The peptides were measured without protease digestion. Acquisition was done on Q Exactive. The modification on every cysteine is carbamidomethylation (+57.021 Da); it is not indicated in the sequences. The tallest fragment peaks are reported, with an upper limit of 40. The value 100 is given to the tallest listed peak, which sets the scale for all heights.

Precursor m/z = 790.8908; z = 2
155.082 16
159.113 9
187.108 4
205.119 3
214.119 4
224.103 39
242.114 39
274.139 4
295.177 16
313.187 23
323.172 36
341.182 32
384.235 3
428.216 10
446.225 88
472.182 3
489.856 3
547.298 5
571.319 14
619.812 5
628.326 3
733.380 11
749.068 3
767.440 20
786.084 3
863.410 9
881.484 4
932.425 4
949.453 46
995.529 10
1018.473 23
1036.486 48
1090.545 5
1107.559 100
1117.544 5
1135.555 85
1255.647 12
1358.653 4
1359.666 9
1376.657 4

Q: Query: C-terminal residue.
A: Serine (S)

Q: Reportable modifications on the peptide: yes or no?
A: No.

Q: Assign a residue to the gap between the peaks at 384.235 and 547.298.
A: Spacing 163.063 -> tyrosine (Y), residue mass 163.063.

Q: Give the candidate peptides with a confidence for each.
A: RNIYWTDSVPGSVS (0.99)

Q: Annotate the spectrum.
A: {"internal-PG": 155.082, "y2-H2O": 187.108, "y2": 205.119, "internal-PGS-H2O": 224.103, "internal-PGS": 242.114, "y3-H2O": 274.139, "internal-SVPG": 341.182, "b3": 384.235, "y5-H2O": 428.216, "y5": 446.225, "b4": 547.298, "b5": 733.380, "b7-NH3": 932.425, "b7": 949.453, "b8-H2O": 1018.473, "b8": 1036.486, "a9": 1107.559, "b9-H2O": 1117.544, "b9": 1135.555, "b12-H2O": 1358.653, "b12": 1376.657}

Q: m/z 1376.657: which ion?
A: For m/z 1376.657, the assignment is b12: the first 12 residues (RNIYWTDSVPGS), charge 1+.

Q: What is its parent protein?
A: Low-density lipoprotein receptor (Ldlr, P35951, Mus musculus), residues 486 to 499.

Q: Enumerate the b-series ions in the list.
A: b3, b4, b5, b7, b8, b9 and b12.